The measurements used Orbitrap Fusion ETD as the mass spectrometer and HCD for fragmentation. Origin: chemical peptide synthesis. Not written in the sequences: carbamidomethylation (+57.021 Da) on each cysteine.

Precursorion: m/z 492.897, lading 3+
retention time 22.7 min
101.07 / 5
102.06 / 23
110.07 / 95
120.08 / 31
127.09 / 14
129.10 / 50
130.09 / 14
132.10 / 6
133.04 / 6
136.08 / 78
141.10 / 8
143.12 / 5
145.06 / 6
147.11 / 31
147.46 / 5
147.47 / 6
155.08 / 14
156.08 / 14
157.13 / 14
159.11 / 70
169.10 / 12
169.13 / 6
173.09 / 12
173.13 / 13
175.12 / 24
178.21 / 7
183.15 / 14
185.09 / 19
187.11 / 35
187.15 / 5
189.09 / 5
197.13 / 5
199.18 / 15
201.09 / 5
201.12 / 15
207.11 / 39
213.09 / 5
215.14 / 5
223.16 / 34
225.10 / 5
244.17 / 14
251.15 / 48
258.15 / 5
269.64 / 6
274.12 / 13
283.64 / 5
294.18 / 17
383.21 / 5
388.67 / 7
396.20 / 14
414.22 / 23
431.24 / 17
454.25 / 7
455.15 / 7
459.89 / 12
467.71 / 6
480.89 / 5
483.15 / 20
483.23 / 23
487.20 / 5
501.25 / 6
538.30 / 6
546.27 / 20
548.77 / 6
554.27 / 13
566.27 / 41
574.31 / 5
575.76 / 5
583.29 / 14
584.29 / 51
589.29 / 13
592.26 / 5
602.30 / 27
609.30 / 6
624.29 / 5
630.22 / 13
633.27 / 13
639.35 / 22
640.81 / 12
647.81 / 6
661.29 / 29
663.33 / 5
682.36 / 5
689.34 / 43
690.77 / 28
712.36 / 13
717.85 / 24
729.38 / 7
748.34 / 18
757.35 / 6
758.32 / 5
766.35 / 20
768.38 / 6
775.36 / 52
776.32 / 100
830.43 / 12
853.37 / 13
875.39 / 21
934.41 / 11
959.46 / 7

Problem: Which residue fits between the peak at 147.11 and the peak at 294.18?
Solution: Gap of 147.07 observed, consistent with residue mass 147.07 for phenylalanine (F).

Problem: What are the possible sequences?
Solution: HIYSTVDDDHFK (prob. 99%)

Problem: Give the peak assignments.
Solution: 776.32 (y6), 110.07 (imm. H), 136.08 (imm. Y), 584.29 (b5-H2O), 129.10 (y1-H2O), 251.15 (b2), 223.16 (a2), 147.11 (y1), 120.08 (imm. F), 661.29 (y5), 483.23 (b4-H2O), 414.22 (b3), 875.39 (y7), 483.15 (int(DDDH)), 546.27 (y4), 431.24 (y3), 294.18 (y2), 130.09 (y1-NH3), 396.20 (b3-H2O), 388.67 (y6²⁺), 501.25 (b4), 758.32 (y6-H2O), 592.26 (b10²⁺)

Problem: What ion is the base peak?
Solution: Identity of m/z 776.32: y6 - the last 6 residues (DDDHFK), charge 1+.

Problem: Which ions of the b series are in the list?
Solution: b2, b3, b4 and b10.